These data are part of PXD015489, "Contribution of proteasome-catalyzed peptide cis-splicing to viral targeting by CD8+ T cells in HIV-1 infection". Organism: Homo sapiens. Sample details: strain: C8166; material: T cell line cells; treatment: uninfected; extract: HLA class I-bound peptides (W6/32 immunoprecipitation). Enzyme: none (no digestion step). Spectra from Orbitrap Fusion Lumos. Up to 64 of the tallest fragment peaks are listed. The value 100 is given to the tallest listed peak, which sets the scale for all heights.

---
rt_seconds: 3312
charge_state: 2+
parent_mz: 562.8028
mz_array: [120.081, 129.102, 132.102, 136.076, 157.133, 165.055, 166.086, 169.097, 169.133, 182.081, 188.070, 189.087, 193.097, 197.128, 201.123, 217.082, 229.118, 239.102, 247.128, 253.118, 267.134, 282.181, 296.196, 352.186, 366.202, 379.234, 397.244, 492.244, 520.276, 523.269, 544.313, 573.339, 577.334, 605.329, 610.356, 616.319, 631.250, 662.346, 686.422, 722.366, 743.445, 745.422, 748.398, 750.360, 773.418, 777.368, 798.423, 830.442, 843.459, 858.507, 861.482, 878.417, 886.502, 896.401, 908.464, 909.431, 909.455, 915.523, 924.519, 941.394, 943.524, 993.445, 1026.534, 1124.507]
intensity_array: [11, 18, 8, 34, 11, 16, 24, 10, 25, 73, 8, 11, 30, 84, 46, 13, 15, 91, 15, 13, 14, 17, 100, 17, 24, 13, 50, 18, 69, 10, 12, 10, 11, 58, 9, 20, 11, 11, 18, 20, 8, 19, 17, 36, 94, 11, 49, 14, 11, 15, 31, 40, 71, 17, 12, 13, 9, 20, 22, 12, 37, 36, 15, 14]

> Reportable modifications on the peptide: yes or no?
No, none.

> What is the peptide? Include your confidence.
AEKYLPALGY
Estimated probability: 99%
Not ruled out: none close

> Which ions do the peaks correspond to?
- 136.076: Y immonium
- 182.081: y1
- 239.102: y2
- 282.181: int(LPA)
- 352.186: y3
- 492.244: b4
- 520.276: y5
- 577.334: a5
- 605.329: b5
- 745.422: a7
- 773.418: b7
- 858.507: a8
- 886.502: b8
- 915.523: a9
- 924.519: y8
- 943.524: b9
Apparently also in the isolation window: SEMRFVQDL [z=2] - y1 132.102, b2 217.082, y2 247.128, b6 750.360, b7 878.417, y7 908.464, b8 993.445